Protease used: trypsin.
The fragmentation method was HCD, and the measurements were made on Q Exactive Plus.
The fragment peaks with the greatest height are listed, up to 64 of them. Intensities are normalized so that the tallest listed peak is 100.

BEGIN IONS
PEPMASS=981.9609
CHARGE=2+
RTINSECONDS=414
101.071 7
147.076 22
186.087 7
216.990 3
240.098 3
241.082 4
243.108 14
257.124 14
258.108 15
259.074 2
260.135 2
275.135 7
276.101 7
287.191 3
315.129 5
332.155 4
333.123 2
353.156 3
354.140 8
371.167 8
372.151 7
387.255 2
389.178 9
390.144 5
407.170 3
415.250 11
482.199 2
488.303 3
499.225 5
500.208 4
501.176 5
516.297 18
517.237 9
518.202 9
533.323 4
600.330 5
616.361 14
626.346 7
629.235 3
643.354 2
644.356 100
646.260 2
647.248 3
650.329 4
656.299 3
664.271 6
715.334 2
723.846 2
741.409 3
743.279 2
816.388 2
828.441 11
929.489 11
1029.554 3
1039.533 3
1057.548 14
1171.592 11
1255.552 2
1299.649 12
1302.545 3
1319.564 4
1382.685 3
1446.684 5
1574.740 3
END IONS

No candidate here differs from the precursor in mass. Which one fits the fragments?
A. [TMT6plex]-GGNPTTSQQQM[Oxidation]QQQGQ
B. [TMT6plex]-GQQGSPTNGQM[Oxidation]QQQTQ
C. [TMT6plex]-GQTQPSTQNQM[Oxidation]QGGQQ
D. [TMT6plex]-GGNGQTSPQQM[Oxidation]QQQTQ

Pick C, [TMT6plex]-GQTQPSTQNQM[Oxidation]QGGQQ. Match counts for b and y ions: 3 for A, 4 for B, 19 for C and 2 for D.

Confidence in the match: 0.99
Fragment ions:
101.071	imm. Q
147.076	y1+
186.087	internal-QG
243.108	internal-QN
257.124	y2-H2O+
258.108	y2-NH3+
275.135	y2+
276.101	internal-QM[Oxidation]
287.191	b1+
315.129	y3-NH3+
332.155	y3+
333.123	internal-M[Oxidation]QG
371.167	y4-H2O+
372.151	y4-NH3+
387.255	a2+
389.178	y4+
390.144	internal-NQM[Oxidation]
415.250	b2+
488.303	a3+
500.208	y5-NH3+
516.297	b3+
517.237	y5+
518.202	internal-QNQM[Oxidation]
616.361	a4+
626.346	b4-H2O+
644.356	b4+
647.248	y6-NH3+
656.299	internal-PSTQNQ
664.271	y6+
741.409	b5+
828.441	b6+
929.489	b7+
1029.554	a8+
1039.533	b8-H2O+
1057.548	b8+
1171.592	b9+
1299.649	b10+
1302.545	y12-NH3+
1319.564	y12+
1382.685	b11-CH4SO+
1446.684	b11+
1574.740	b12+